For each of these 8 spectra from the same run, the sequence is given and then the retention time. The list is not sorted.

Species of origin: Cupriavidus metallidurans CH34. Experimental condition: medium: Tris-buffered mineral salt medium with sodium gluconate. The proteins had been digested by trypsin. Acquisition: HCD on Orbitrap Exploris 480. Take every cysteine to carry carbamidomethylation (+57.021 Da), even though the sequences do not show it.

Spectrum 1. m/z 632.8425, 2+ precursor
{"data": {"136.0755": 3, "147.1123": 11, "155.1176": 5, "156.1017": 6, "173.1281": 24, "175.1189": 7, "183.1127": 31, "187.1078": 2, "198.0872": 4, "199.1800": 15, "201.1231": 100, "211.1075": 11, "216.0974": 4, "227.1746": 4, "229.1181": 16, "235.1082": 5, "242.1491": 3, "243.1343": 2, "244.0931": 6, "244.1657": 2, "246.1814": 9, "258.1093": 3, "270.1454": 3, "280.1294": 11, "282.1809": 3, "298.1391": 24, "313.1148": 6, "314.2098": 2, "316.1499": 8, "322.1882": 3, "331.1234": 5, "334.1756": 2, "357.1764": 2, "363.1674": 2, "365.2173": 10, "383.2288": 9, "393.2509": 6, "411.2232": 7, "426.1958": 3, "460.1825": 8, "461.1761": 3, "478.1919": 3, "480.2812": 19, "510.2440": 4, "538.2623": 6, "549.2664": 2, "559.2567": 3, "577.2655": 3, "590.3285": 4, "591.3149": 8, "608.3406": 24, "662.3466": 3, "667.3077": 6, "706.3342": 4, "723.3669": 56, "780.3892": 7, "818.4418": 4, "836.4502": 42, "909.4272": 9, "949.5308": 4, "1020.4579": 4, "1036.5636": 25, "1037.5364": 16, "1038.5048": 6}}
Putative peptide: EVSLLN(deam)QSFVK
Posterior probability: 99%
Peak identities:
* 147.1123 = y1+
* 187.1078 = int. VS
* 198.0872 = int. QS-H2O
* 199.1800 = int. LL-CO
* 201.1231 = a2+
* 211.1075 = b2-H2O+
* 216.0974 = int. QS
* 227.1746 = int. LL
* 229.1181 = b2+
* 235.1082 = int. SF
* 244.0931 = int. N(deam)Q
* 246.1814 = y2+
* 298.1391 = b3-H2O+
* 313.1148 = int. N(deam)QS-H2O
* 314.2098 = int. SLL
* 316.1499 = b3+
* 331.1234 = int. N(deam)QS
* 334.1756 = int. SFV
* 357.1764 = int. LN(deam)Q
* 363.1674 = int. QSF
* 393.2509 = y3+
* 411.2232 = b4-H2O+
* 478.1919 = int. N(deam)QSF
* 480.2812 = y4+
* 590.3285 = y5-H2O+
* 591.3149 = y5-NH3+
* 608.3406 = y5+
* 706.3342 = y6-NH3+
* 723.3669 = y6+
* 818.4418 = y7-H2O+
* 836.4502 = y7+
* 949.5308 = y8+
* 1036.5636 = y9+
tR = 85.9 min

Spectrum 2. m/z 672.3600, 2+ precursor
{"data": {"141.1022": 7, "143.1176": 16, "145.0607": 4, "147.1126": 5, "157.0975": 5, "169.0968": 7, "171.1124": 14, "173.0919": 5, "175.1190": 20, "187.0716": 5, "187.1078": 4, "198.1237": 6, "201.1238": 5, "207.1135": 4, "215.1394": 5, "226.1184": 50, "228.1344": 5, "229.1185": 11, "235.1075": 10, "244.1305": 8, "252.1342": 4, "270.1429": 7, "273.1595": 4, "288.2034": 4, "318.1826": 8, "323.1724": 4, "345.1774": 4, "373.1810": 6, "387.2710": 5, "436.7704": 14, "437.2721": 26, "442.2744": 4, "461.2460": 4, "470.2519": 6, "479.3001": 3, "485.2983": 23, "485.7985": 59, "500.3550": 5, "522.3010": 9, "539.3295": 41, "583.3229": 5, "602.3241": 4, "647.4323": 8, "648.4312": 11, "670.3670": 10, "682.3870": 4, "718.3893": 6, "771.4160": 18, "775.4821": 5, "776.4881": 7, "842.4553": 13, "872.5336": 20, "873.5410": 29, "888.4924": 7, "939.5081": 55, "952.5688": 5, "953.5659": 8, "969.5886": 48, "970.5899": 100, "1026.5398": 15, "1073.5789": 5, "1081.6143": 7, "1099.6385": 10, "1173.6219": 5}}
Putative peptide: GLFSPATMPPGLR
Posterior probability: 99%
Peak identities:
* 143.1176 = a2+
* 171.1124 = b2+
* 175.1190 = y1+
* 252.1342 = int. PPG
* 270.1429 = int. PAT
* 288.2034 = y2+
* 318.1826 = b3+
* 442.2744 = y4+
* 461.2460 = y9-H2O++
* 470.2519 = y9++
* 522.3010 = y5-NH3+
* 539.3295 = y5+
* 670.3670 = y6+
* 771.4160 = y7+
* 842.4553 = y8+
* 939.5081 = y9+
* 1026.5398 = y10+
* 1173.6219 = y11+
tR = 103.0 min

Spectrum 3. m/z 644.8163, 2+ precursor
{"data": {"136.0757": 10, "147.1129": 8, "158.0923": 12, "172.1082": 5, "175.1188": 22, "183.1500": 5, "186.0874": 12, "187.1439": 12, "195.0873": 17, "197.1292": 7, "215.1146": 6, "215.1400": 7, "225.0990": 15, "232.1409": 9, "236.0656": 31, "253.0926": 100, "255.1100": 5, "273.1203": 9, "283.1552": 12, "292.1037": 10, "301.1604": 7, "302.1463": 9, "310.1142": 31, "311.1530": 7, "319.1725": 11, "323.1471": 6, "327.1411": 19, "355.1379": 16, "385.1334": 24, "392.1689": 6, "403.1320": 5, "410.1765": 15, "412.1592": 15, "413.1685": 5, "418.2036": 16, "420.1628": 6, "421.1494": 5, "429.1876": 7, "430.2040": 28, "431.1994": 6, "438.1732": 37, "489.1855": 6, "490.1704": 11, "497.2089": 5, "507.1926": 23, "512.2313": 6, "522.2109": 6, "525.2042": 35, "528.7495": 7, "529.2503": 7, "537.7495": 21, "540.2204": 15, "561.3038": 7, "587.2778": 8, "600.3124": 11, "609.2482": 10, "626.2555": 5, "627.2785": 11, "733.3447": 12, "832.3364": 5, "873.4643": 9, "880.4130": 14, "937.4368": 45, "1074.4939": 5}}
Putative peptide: LTHGFTVDGEGR
Posterior probability: 99%
Peak identities:
* 158.0923 = y1-NH3+
* 175.1188 = y1+
* 187.1439 = a2+
* 197.1292 = b2-H2O+
* 215.1146 = y2-NH3+
* 215.1400 = b2+
* 232.1409 = y2+
* 418.2036 = y4+
* 528.7495 = y10-H2O++
* 529.2503 = b10++
* 537.7495 = y10++
* 733.3447 = y7+
* 880.4130 = y8+
* 937.4368 = y9+
* 1074.4939 = y10+
tR = 62.6 min

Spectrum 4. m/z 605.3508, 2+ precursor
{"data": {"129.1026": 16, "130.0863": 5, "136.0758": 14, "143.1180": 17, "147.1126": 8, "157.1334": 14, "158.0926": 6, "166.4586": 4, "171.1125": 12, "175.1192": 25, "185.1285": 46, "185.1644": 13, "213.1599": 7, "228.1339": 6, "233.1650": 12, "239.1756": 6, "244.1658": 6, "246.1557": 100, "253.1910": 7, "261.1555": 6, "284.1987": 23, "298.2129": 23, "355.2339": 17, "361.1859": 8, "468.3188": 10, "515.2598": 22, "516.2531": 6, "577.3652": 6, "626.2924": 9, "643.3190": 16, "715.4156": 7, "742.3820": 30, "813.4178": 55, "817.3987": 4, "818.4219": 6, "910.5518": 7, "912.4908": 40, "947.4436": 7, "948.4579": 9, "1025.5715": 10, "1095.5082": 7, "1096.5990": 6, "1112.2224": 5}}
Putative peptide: LAIVAVQGPN(deam)AR
Posterior probability: 99%
Peak identities:
* 143.1180 = int. VA-CO
* 157.1334 = a2+
* 158.0926 = y1-NH3+
* 171.1125 = int. VA
* 175.1192 = y1+
* 185.1285 = b2+
* 185.1644 = int. IV-CO
* 213.1599 = int. IV
* 228.1339 = int. VQ
* 246.1557 = y2+
* 284.1987 = int. AIV
* 298.2129 = b3+
* 355.2339 = int. AIVA
* 361.1859 = y3+
* 468.3188 = b5+
* 515.2598 = y5+
* 626.2924 = y6-NH3+
* 643.3190 = y6+
* 742.3820 = y7+
* 813.4178 = y8+
* 912.4908 = y9+
* 1025.5715 = y10+
* 1096.5990 = y11+
tR = 66.8 min

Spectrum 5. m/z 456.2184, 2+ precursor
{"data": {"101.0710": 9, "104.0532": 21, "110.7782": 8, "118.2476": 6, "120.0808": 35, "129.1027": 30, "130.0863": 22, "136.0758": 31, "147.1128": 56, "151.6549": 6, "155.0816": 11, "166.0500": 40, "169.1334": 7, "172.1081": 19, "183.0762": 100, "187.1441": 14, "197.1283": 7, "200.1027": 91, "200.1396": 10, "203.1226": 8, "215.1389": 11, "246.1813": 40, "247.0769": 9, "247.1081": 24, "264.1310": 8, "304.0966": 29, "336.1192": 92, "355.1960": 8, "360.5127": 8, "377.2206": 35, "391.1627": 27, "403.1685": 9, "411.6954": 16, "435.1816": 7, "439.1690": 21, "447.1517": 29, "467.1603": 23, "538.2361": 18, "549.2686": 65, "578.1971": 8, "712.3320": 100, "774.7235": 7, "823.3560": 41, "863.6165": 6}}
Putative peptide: AQYGDMVK
Posterior probability: 99%
Peak identities:
* 101.0710 = imm. Q
* 104.0532 = imm. M
* 129.1027 = y1-H2O+
* 130.0863 = y1-NH3+
* 136.0758 = imm. Y
* 147.1128 = y1+
* 172.1081 = a2+
* 183.0762 = b2-NH3+
* 200.1027 = b2+
* 246.1813 = y2+
* 304.0966 = int. GDM
* 336.1192 = int. YGD
* 377.2206 = y3+
* 411.6954 = y7-H2O++
* 467.1603 = int. YGDM
* 549.2686 = y5+
* 712.3320 = y6+
* 823.3560 = y7-NH3+
tR = 101.3 min

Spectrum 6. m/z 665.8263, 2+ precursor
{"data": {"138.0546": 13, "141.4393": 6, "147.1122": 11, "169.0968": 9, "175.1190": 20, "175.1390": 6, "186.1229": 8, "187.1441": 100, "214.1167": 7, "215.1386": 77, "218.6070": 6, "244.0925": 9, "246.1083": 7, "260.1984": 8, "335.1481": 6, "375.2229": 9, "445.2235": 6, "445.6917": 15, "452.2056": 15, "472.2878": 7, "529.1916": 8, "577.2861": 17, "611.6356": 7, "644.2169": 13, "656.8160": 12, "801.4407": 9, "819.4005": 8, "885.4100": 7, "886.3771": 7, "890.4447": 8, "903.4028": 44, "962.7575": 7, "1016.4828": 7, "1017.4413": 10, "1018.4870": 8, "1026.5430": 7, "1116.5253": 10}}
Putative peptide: TLVNPNDSN(deam)DLK
Posterior probability: 95%
Peak identities:
* 147.1122 = y1+
* 186.1229 = int. VN-CO
* 187.1441 = a2+
* 214.1167 = int. VN
* 215.1386 = b2+
* 260.1984 = y2+
* 375.2229 = y3+
* 452.2056 = y8++
* 529.1916 = int. PNDSN(deam)
* 577.2861 = y5+
* 644.2169 = int. PNDSN(deam)D
* 656.8160 = precursor-H2O++
* 886.3771 = y8-NH3+
* 903.4028 = y8+
* 1017.4413 = y9+
* 1116.5253 = y10+
tR = 40.8 min

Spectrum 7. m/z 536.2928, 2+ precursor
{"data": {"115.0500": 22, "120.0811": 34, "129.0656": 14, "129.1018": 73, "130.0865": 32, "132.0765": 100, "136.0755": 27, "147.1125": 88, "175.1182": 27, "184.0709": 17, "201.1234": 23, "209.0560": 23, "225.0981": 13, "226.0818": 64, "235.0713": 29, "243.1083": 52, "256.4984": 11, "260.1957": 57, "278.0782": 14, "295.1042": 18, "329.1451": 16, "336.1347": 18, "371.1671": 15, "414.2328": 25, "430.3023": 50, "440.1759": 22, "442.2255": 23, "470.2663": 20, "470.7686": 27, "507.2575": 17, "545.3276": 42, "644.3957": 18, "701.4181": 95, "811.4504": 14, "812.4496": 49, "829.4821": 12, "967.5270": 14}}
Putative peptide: NQQGVDGIIK
Posterior probability: 99%
Peak identities:
* 129.1018 = y1-H2O+
* 130.0865 = y1-NH3+
* 147.1125 = y1+
* 225.0981 = b2-H2O+
* 226.0818 = b2-NH3+
* 243.1083 = b2+
* 260.1957 = y2+
* 329.1451 = int. GVDG
* 371.1671 = b3+
* 430.3023 = y4+
* 470.2663 = y9-H2O++
* 545.3276 = y5+
* 644.3957 = y6+
* 701.4181 = y7+
* 812.4496 = y8-NH3+
* 829.4821 = y8+
tR = 84.3 min

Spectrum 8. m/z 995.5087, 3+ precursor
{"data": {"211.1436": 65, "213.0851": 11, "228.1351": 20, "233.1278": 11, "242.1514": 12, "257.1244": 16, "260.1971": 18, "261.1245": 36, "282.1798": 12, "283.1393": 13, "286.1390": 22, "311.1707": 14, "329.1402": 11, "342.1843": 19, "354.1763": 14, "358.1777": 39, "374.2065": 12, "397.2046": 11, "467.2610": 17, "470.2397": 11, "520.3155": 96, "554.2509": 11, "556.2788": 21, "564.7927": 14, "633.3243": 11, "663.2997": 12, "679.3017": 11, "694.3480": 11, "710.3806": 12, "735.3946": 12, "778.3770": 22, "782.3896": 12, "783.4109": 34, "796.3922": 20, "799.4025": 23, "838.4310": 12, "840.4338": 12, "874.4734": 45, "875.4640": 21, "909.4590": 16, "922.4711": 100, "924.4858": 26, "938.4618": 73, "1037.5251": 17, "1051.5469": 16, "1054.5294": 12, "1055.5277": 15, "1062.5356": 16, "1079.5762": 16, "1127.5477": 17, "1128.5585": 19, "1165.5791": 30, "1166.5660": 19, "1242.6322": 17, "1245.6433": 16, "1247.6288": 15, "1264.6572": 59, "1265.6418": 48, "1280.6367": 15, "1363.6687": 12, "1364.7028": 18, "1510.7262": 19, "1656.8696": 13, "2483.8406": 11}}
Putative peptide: GAGPALN(deam)DVLAGQVPIMVDNLPSSM(ox)PYIK
Posterior probability: 90%
Peak identities:
* 242.1514 = int. LAG
* 257.1244 = int. AGQ
* 260.1971 = y2+
* 282.1798 = int. PAL
* 283.1393 = b4+
* 342.1843 = int. PIM
* 354.1763 = b5+
* 374.2065 = int. PYI
* 397.2046 = int. PALN(deam)
* 467.2610 = b6+
* 520.3155 = y4+
* 556.2788 = int. PIMVD
* 679.3017 = b8-H2O+
* 778.3770 = b9-H2O+
* 796.3922 = b9+
* 909.4590 = b10+
* 938.4618 = y8+
* 1037.5251 = b12+
* 1051.5469 = y9+
* 1165.5791 = b13+
* 1247.6288 = b14-NH3+
* 1264.6572 = b14+
* 1510.7262 = y13+
* 1656.8696 = y15-CH4SO+
tR = 156.6 min